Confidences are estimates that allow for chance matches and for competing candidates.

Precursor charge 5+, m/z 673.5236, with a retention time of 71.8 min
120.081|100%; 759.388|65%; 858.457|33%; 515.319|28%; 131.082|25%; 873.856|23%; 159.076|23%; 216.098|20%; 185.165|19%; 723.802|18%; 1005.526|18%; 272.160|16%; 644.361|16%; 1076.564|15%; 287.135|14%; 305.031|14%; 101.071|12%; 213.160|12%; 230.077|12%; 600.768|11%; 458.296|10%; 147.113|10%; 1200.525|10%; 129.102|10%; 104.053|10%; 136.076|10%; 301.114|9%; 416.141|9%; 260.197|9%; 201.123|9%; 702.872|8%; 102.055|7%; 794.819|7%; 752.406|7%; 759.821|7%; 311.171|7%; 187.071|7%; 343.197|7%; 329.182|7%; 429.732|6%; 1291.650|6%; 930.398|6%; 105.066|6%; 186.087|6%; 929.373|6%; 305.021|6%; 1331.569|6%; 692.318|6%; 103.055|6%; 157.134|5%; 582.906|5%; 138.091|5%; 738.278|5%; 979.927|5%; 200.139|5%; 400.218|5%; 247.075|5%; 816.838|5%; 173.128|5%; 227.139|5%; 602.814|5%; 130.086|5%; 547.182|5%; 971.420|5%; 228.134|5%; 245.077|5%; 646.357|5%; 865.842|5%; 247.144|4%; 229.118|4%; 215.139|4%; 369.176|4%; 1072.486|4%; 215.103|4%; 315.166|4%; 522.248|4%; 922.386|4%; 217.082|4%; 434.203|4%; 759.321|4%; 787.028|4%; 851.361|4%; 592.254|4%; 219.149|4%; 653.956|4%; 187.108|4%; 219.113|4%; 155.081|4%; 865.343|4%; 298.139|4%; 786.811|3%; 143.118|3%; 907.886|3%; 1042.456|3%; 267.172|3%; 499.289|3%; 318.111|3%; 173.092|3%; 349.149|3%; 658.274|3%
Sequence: SAIANAEHNYEM(ox)DANNLVVSQAFVDEGPTLK
Reliability: very strong
Next best: none
Modified residues: oxidation on M12 | Elemental formula: C144H223N39O52S | Error: +2.7 ppm | Matched intensity: 66% | Bonds covered: 15 of 30 | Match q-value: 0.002 | Protein match: Large ribosomal subunit protein uL22 (rplV, A0AAX3RSH9) | Taxon: Bacillus subtilis | Observed mass: 3362.582 Da | Order not fixed by the main ion series: S1-A2, N5-E11, M12-V19, P28-T29
Fragment matches:
147.113  y1 +K
260.197  y2 +L
458.296  y4 +PT
515.319  y5 +G
644.361  y6 +E
759.388  y7 +D
858.457  y8 +V
429.732  y8^2+
1005.526  y9 +F
1076.564  y10 +A
602.814  y11^2+ +Q
1291.650  y12 +S
159.076  b2 +SA
272.160  b3 +I
343.197  b4 +A
1200.525  b11
600.768  b11^2+
129.102  y1-H2O
130.086  y1-NH3
592.254  b11-NH3^2+
131.082  a2
155.081  internal GP
185.165  internal LV-CO
186.087  internal AN
187.071  internal DA
187.108  internal VS
200.139  internal NL-CO
213.160  internal LV
215.103  internal VD
215.139  internal TL
216.098  internal SQ
217.082  internal DE-CO
219.113  internal AF
219.149  internal FV-CO
228.134  internal NL
245.077  internal DE
247.144  internal FV
287.135  internal SQA
301.114  internal DAN
315.166  internal VSQ
434.203  internal SQAF
101.071  imm(Q)
102.055  imm(E)
104.053  imm(M)
120.081  imm(F)
136.076  imm(Y)

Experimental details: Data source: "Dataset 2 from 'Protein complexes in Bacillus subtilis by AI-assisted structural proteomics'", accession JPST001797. Species sampled: Bacillus subtilis subsp. subtilis str. 168. Recorded for this sample: strain: 168; material: cell debris (insoluble fraction); treatment: in-cell crosslinking with DSSO; fraction: SCX 3, SEC 6. Cleavage enzyme: trypsin. Instrument | Q Exactive HF.